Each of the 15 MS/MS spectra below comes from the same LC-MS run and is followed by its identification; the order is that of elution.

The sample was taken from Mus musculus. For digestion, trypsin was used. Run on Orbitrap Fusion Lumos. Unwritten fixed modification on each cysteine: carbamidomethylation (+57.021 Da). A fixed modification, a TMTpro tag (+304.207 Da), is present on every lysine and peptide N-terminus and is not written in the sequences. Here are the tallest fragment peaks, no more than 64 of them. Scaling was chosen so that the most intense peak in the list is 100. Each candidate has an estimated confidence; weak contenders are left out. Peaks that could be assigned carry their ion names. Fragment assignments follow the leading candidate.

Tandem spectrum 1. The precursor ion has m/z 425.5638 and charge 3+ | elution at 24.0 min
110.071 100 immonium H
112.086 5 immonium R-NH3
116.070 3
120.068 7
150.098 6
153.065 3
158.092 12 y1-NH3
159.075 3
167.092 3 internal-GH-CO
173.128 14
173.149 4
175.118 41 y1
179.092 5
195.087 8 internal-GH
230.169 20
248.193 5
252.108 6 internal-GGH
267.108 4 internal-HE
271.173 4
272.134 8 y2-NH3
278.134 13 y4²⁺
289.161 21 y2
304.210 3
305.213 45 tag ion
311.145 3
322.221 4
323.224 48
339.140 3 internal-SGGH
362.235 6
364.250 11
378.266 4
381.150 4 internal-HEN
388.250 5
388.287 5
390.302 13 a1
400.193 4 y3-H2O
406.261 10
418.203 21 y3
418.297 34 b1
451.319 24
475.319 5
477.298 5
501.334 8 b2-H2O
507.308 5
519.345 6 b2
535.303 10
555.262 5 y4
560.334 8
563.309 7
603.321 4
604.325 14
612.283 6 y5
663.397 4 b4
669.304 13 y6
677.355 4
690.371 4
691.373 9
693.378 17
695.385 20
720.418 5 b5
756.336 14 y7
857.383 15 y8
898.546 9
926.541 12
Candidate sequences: {"LTSGGHENR": "99%"}
Error: -0.3 ppm
Source protein: WD repeat-containing protein 43 (Wdr43, Q6ZQL4)
Protein's organism: Mus musculus
Neutral mass: 1273.670 Da

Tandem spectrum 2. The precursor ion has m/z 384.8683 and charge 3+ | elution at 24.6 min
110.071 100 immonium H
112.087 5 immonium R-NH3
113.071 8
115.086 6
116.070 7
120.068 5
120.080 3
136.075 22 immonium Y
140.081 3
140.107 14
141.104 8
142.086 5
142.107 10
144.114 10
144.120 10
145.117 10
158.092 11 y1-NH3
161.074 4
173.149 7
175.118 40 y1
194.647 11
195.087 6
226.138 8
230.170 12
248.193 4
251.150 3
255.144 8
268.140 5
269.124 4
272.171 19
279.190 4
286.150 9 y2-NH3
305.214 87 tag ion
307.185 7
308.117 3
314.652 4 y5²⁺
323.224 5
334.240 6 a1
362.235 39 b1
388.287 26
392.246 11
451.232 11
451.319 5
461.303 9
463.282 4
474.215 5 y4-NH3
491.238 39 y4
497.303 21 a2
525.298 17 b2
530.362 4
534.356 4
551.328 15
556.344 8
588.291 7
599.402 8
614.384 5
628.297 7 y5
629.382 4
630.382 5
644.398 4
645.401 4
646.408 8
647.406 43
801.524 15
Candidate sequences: {"GYHGMQR": "90%"}
Error: +0.0 ppm
Source protein: Pseudouridylate synthase 1 homolog (Pus1, Q9WU56)
Protein's organism: Mus musculus
Neutral mass: 1151.583 Da

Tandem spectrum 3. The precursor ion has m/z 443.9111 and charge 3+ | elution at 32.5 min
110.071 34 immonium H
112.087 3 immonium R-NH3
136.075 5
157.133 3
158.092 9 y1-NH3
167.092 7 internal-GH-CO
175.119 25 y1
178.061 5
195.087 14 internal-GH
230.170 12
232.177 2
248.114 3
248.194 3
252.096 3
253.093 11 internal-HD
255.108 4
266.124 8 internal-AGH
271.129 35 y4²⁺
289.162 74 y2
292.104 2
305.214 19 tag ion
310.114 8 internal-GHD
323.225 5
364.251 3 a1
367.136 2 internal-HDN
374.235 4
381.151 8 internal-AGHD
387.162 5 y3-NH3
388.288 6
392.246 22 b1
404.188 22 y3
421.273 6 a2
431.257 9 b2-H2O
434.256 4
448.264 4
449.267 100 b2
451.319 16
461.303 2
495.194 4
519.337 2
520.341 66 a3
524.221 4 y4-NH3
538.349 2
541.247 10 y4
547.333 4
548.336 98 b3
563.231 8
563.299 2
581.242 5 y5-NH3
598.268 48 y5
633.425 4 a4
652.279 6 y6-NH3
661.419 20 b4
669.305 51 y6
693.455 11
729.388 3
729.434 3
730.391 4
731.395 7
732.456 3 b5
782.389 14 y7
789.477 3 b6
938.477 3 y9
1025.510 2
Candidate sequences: {"SGVLAGHDNR": "99%"}
Error: -0.5 ppm
Source protein: Guanine nucleotide-binding protein subunit beta-4 (Gnb4, P29387)
Protein's organism: Mus musculus
Neutral mass: 1328.711 Da

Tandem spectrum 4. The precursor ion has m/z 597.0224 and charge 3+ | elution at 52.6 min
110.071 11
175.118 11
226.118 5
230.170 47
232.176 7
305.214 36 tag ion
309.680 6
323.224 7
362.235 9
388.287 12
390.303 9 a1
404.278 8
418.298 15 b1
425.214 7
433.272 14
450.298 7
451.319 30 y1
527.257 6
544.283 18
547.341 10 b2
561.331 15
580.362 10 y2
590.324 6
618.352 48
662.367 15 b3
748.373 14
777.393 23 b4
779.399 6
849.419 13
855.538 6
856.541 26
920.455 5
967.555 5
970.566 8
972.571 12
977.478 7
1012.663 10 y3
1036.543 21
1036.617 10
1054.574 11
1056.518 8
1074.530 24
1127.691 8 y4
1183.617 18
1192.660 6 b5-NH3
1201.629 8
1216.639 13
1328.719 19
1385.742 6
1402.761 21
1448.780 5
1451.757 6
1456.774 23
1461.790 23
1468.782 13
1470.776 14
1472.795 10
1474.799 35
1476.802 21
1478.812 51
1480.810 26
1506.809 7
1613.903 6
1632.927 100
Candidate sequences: {"LEDDKEK": "90%"}
Error: +0.2 ppm
Source protein: Transcriptional regulator QRICH1 (Qrich1, Q3UA37)
Protein's organism: Mus musculus
Neutral mass: 1788.045 Da

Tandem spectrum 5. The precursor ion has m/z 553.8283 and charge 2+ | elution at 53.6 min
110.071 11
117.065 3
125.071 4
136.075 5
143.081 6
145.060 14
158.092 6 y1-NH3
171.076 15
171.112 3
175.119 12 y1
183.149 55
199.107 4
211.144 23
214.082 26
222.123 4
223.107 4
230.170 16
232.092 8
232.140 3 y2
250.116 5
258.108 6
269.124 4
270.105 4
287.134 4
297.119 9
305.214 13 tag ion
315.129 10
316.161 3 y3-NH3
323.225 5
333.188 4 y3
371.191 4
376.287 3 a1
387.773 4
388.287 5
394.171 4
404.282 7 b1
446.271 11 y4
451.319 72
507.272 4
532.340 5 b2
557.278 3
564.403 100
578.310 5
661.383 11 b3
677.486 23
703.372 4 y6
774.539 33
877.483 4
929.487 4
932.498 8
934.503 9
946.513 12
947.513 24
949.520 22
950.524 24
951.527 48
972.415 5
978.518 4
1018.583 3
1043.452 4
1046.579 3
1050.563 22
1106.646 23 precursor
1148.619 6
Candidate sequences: {"VQELTGR": "90%"}
Error: +0.4 ppm
Source protein: UDP-glucose 4-epimerase (Gale, Q8R059)
Protein's organism: Mus musculus
Neutral mass: 1105.642 Da

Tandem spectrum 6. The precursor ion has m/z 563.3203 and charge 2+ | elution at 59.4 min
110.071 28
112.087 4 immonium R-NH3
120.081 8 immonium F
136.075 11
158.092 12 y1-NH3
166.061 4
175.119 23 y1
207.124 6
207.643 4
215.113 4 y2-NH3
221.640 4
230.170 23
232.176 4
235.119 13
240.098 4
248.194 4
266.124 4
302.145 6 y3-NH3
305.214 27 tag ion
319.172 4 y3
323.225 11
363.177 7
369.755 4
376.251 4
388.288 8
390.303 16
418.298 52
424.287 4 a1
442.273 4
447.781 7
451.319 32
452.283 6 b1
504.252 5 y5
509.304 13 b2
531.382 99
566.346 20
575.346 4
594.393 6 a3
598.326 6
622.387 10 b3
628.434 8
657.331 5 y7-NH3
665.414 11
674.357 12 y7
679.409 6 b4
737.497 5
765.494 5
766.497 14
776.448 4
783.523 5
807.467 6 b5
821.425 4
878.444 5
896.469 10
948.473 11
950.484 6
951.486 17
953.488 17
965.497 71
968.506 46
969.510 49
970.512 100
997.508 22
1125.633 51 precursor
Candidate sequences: {"FGLGQSGR": "90%"}
Error: -0.2 ppm
Source protein: CLIP-associating protein 1 (Clasp1, Q80TV8)
Protein's organism: Mus musculus
Neutral mass: 1124.626 Da

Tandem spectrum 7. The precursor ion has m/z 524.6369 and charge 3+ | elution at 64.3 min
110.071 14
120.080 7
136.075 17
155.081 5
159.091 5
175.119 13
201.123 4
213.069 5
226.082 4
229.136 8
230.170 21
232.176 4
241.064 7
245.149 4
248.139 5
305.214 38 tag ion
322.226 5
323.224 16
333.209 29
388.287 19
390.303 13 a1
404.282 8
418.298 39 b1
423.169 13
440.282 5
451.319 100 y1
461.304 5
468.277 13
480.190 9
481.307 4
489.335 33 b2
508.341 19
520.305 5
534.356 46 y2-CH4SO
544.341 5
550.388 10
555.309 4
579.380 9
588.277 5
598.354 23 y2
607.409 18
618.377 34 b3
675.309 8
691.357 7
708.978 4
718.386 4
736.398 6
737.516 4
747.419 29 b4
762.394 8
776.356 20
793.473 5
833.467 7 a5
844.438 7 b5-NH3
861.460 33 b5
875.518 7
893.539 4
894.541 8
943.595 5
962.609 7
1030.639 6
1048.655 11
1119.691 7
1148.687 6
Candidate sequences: {"IAEENIM[+15.9949]K": "99%"}
Error: +0.2 ppm
Source protein: Protein FAM50A (Fam50a, Q9WV03)
Protein's organism: Mus musculus
Neutral mass: 1570.889 Da

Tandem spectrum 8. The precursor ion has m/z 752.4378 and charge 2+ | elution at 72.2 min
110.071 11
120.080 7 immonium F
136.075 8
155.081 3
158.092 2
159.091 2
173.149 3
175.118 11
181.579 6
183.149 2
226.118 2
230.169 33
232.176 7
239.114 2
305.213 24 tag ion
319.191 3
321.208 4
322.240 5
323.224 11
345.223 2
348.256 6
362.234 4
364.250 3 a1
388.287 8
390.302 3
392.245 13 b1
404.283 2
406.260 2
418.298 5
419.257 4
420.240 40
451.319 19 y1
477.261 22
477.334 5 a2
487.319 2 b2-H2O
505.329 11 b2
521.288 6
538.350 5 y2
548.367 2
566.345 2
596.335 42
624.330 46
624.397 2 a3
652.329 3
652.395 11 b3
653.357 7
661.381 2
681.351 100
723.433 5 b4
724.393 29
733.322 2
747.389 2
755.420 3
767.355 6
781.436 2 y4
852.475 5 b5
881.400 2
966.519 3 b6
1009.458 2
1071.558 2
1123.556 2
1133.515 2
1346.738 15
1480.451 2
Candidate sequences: {"SLFAENSK": "99%"}
Error: +1.4 ppm
Source protein: Putative ATP-dependent RNA helicase DHX57 (Dhx57, Q6P5D3)
Protein's organism: Mus musculus
Neutral mass: 1502.861 Da

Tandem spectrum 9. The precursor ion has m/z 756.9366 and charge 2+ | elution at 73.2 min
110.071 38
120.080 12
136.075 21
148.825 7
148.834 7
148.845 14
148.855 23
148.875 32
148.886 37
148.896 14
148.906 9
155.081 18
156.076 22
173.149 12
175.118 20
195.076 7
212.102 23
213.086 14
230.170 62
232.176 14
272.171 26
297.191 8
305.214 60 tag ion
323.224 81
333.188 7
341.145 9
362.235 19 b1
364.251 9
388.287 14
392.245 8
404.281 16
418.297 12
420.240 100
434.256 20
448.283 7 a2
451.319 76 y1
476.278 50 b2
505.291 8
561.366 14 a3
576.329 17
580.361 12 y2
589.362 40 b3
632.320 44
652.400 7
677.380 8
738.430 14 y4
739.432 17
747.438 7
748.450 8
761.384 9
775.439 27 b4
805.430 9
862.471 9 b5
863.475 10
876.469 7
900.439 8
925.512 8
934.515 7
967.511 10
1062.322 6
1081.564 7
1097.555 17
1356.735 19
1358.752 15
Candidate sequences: {"GNLWSAEK": "99%"}
Error: -0.4 ppm
Source protein: Anillin (Anln, Q8K298)
Protein's organism: Mus musculus
Neutral mass: 1511.859 Da

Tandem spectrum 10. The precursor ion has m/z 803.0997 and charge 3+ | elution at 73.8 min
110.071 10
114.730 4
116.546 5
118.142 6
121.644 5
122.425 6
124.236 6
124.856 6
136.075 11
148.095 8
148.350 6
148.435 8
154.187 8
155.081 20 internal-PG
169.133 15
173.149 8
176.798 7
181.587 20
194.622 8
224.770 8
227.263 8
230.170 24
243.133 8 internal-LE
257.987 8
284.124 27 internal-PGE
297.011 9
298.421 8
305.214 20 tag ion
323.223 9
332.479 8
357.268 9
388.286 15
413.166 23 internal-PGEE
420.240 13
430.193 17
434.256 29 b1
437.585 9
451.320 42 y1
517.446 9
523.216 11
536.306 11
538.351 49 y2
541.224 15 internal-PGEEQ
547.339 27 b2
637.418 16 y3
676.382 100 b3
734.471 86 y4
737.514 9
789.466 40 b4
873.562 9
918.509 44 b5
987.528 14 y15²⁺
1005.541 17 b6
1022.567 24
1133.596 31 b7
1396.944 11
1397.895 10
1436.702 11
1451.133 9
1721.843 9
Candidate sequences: {"ELEIESQPGEEQPVSK": "99%"}
Error: -0.1 ppm
Source protein: U3 small nucleolar RNA-associated protein 6 homolog (Utp6, Q8VCY6)
Protein's organism: Mus musculus
Neutral mass: 2406.277 Da

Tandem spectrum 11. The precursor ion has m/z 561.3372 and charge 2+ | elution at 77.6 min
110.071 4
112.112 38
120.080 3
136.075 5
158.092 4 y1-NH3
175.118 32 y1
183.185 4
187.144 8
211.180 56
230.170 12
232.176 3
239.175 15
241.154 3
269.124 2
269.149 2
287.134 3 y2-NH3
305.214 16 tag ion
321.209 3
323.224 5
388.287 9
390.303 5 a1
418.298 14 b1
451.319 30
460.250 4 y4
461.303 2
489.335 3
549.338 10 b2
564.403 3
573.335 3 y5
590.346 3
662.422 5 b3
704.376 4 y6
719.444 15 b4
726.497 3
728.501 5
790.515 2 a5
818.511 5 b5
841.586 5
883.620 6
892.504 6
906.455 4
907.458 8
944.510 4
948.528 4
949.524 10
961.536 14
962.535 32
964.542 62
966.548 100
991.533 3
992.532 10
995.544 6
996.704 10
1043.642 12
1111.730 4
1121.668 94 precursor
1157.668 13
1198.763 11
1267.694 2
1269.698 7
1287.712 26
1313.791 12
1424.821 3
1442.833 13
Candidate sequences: {"LMIGVER": "90%"}
Error: -0.1 ppm
Source protein: Collagen alpha-1(IX) chain (Col9a1, Q05722)
Protein's organism: Mus musculus
Neutral mass: 1120.660 Da

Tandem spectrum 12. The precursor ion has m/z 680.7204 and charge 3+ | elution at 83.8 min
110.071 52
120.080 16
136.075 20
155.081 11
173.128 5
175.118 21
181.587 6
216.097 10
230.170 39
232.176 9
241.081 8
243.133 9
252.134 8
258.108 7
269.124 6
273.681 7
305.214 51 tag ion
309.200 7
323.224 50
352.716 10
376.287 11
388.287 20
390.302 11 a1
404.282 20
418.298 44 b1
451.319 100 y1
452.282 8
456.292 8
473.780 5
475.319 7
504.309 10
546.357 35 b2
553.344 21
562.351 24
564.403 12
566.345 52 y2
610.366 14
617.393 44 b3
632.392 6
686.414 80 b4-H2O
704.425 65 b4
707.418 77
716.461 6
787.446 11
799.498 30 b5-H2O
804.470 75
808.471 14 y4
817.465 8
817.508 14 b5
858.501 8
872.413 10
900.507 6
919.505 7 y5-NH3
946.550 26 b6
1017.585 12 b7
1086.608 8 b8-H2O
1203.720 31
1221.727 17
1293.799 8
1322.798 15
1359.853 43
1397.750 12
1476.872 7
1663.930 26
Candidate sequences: {"LQASIEASQELDK": "99%"}
Error: -0.1 ppm
Source protein: Inverted formin-2 (Inf2, Q0GNC1)
Protein's organism: Mus musculus
Neutral mass: 2039.139 Da

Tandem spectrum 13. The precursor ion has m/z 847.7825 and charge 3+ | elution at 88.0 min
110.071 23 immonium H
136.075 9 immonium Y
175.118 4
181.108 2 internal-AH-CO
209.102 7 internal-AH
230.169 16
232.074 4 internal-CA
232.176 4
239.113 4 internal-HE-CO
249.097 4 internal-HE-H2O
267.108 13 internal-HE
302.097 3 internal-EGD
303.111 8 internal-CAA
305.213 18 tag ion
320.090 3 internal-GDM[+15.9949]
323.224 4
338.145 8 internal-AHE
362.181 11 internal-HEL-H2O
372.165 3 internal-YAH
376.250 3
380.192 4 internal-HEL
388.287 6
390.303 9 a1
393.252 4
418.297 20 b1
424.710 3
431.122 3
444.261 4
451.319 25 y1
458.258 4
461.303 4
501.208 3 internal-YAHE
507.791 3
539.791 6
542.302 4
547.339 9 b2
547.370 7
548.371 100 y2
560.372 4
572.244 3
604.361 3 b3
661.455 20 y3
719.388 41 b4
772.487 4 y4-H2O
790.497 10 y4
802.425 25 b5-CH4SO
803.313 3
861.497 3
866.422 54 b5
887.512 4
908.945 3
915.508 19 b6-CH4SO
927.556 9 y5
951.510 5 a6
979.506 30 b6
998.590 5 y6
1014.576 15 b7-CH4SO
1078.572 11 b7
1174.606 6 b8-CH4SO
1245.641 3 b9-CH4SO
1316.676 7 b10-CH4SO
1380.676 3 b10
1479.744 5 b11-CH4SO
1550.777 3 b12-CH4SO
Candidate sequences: {"IEGDM[+15.9949]IVCAAYAHELPK": "99%"}
Error: -0.3 ppm
Source protein: Large ribosomal subunit protein uL18 (Rpl5, P47962)
Protein's organism: Mus musculus
Neutral mass: 2540.326 Da

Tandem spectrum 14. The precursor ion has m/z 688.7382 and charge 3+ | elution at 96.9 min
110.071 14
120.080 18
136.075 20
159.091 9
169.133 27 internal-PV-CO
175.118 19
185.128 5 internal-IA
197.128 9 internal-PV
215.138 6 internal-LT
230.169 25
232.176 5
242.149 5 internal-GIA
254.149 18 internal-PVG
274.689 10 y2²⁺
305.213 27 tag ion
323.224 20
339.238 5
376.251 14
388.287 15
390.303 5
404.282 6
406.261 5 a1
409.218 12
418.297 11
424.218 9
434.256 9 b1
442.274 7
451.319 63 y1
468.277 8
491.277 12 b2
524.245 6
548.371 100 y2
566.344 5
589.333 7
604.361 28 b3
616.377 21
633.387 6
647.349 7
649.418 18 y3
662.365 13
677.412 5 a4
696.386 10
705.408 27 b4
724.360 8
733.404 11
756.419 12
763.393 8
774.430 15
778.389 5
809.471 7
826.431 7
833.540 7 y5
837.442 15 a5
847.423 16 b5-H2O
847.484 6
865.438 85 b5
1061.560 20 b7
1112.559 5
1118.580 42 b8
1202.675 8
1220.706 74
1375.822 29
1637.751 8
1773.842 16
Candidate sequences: {"EGLTCPVGIALTPK": "99%"}
Error: -0.9 ppm
Source protein: E3 ubiquitin-protein ligase TRIM32 (Trim32, Q8CH72)
Protein's organism: Mus musculus
Neutral mass: 2063.193 Da

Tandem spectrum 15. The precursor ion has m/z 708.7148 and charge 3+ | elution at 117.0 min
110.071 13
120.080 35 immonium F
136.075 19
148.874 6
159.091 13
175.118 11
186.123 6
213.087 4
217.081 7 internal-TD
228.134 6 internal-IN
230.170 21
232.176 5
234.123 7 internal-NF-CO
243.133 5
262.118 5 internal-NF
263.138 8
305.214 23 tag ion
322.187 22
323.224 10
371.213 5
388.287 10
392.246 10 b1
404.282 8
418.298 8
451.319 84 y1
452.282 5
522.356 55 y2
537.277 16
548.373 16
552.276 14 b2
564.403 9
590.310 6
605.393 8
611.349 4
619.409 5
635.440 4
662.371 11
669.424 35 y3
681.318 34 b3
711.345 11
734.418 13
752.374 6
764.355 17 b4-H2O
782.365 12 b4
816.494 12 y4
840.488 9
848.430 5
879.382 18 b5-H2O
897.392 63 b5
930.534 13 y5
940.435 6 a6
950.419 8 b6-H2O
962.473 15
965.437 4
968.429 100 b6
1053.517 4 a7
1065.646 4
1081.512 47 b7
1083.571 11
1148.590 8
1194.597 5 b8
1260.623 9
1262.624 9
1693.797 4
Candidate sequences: {"SCETDALINFFAK": "99%"}
Error: +0.4 ppm
Source protein: SEC24 homolog D, COPII coat complex component (Sec24d, Q6NXL1)
Protein's organism: Mus musculus
Neutral mass: 2123.123 Da